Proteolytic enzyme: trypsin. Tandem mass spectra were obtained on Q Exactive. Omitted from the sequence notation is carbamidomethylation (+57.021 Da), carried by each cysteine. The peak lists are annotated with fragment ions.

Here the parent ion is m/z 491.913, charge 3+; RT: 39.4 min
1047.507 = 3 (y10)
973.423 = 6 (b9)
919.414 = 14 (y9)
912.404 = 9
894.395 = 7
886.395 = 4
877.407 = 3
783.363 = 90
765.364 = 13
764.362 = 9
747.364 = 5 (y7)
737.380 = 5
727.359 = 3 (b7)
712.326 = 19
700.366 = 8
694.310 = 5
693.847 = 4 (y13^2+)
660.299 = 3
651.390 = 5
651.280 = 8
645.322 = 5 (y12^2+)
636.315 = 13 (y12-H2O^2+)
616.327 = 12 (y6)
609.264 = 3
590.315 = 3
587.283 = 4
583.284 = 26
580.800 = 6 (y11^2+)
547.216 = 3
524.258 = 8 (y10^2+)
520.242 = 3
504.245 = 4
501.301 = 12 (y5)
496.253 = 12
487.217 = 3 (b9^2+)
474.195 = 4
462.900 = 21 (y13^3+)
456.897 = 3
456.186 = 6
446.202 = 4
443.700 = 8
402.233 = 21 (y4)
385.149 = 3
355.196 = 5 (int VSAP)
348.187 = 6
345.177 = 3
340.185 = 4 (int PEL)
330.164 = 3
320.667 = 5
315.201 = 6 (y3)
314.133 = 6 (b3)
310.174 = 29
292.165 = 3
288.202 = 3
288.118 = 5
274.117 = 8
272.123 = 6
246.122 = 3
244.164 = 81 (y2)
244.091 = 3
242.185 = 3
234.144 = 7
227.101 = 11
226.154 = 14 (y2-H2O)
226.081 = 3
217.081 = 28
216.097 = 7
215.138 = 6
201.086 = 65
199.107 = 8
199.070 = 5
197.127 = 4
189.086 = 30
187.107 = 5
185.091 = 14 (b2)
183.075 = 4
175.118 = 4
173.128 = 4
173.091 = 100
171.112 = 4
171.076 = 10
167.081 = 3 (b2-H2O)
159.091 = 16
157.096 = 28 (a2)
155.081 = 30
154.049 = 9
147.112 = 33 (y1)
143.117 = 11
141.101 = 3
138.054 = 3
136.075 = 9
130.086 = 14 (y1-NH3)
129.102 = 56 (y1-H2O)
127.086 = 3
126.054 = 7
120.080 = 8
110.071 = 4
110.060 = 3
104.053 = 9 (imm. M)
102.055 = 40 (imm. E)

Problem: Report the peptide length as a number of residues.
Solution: It contains 14 residues.

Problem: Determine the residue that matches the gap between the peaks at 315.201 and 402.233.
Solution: The observed gap, 87.032, agrees with the residue mass of serine (S), 87.032.

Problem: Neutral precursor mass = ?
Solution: Subtract 1.00728 from the m/z and multiply the result by 3: 1472.717 Da.

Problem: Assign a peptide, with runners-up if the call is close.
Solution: SPELKGDMDVSAPK
Est. probability: 0.99
Probably mixed in: AEAESWYK (2+), giving 201.086 = b2, 272.123 = b3, 310.174 = y2, 496.253 = y3, 583.284 = y4, 712.326 = y5, 783.363 = y6, 912.404 = y7